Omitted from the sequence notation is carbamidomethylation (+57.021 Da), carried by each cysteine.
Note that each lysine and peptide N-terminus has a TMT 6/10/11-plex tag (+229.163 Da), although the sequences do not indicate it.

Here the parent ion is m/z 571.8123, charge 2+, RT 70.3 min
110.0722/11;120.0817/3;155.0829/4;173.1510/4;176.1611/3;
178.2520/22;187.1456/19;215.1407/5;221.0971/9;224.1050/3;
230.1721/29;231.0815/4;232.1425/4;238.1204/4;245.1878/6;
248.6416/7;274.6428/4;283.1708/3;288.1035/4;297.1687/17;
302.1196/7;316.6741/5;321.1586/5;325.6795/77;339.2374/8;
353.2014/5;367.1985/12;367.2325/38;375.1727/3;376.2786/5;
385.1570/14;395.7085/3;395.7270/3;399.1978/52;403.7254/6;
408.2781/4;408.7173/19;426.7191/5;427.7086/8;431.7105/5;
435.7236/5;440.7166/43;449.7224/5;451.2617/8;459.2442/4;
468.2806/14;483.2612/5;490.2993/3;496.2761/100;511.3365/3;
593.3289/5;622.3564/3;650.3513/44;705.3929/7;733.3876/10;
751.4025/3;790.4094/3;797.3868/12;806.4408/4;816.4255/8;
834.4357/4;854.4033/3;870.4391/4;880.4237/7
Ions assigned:
496.2761: b2
325.6795: b4^2
399.1978: b5^2
650.3513: b4
440.7166: b6-H2O^2
367.2325: b1
230.1721: tag ion
187.1456: int(TL-CO)
468.2806: a2
797.3868: b5
110.0722: imm. H
733.3876: b5-CH4SO
339.2374: a1
302.1196: int(PGM(ox))
880.4237: b6-H2O
245.1878: y2
449.7224: b6^2
593.3289: b3
316.6741: b4-H2O^2
215.1407: int(TL)
834.4357: b6-CH4SO
155.0829: int(PG)
622.3564: a4
Candidate sequences:
- HEPGM(ox)TLL (confidence 0.98)
Formula: C47[13C]4H84N11[15N]O15S; Mass error: +8.4 ppm; Matched intensity: 67%; Cleavages seen: 6 of 7; Source protein: Putative competence-damage inducible protein (cinA, B8G081); Taxon: Desulfitobacterium hafniense; Precursor neutral mass: 1141.610 Da

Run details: The biological source of the sample is Desulfitobacterium hafniense DCB-2. Sample details: strain: DCB-2; material: cells; extract: OFF-Gel peptide fraction; fraction: 04. Protein digestion was performed with trypsin. Which instrument and fragmentation? Orbitrap Fusion Lumos and HCD.